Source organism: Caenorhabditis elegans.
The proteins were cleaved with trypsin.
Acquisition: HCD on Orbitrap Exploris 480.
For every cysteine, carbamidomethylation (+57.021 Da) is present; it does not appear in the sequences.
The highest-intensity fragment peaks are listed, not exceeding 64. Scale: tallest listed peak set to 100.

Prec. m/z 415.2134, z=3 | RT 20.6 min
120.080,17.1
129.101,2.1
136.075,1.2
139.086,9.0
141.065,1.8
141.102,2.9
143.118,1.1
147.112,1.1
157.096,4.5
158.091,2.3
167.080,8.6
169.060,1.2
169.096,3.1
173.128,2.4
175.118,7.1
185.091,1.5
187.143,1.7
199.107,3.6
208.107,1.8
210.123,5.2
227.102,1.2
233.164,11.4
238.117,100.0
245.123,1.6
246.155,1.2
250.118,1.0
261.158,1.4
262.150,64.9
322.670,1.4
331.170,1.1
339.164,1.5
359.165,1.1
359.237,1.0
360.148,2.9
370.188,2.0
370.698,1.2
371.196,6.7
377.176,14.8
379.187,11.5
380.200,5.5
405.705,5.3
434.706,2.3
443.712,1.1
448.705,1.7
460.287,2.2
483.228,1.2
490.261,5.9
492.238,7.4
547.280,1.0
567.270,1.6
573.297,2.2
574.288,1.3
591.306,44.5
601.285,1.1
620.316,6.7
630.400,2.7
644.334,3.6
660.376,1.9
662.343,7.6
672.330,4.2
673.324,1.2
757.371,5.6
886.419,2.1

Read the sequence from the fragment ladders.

Precursor: m/z 415.2134; charge: 3+; neutral mass: 1242.618 Da.

y series, read from the C-terminus, starting from water plus a proton (19.018):
y1 175.118: +156.100 = R
y2 246.155: +71.037 = A
y3 359.237: +113.082 = L/I
y4 460.287: +101.050 = T
y5 620.316: +160.029 = C(+57.02)
y6 757.371: +137.055 = H
y7 886.419: +129.048 = E
From the end of the y ladder to the whole peptide (MH+): 357.21 = an unresolved gap

These steps get as far as {357.21}EHCTLAR, leaving the gaps open. Read L as L or I.

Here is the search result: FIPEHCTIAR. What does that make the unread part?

FIP weighs 357.205, for the gap of 357.21.
Whole peptide: calculated 1242.618 Da, measured 1242.618.

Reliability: very high, 99%
Fragment assignments:
| m/z | ion |
|---|---|
| 120.080 | Imm-F |
| 158.091 | y1-NH3 |
| 175.118 | y1 |
| 233.164 | a2 |
| 246.155 | y2 |
| 261.158 | b2 |
| 359.237 | y3 |
| 370.188 | y6-H2O²⁺ |
| 379.187 | y6²⁺ |
| 434.706 | y7-H2O²⁺ |
| 443.712 | y7²⁺ |
| 460.287 | y4 |
| 483.228 | y8-H2O²⁺ |
| 492.238 | y8²⁺ |
| 620.316 | y5 |
| 757.371 | y6 |
| 886.419 | y7 |